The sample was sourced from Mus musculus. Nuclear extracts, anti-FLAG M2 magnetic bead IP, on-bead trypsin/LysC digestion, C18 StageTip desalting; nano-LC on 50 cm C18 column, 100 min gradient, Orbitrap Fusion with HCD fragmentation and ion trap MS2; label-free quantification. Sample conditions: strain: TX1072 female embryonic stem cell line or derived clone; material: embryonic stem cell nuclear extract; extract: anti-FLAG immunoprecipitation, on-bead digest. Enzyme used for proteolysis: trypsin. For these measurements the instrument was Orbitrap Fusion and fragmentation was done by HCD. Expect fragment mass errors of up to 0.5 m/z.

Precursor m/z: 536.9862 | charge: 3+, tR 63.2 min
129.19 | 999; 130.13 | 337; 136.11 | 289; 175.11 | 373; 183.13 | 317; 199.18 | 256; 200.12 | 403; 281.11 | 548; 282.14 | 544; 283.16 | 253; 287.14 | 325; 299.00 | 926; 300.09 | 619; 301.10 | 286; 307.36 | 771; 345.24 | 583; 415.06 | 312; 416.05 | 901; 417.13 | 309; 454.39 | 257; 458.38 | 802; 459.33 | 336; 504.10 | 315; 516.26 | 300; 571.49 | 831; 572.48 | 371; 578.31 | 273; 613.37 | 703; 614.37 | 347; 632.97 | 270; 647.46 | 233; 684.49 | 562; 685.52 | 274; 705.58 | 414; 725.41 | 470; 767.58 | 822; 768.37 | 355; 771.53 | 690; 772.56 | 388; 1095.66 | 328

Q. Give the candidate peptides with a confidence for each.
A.
#1 AQGKEPNLSLLLGIR - 0.99

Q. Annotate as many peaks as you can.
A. 175.11: y1; 183.13: b2-17; 200.12: b2; 345.24: y3; 454.39: b9-18(2+); 458.38: y4; 459.33: y4 M+1; 571.49: y5; 572.48: y5 M+1; 632.97: b12(2+); 684.49: y6; 685.52: y6 M+1; 705.58: y13(2+); 725.41: b7; 771.53: y7; 772.56: y7 M+1; 1095.66: y10

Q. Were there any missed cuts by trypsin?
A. The missed-cleavage count is 1, with no cut after K4.

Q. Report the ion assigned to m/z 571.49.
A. m/z 571.49 is due to y5, that is, the last 5 residues (LLGIR), charge 1+.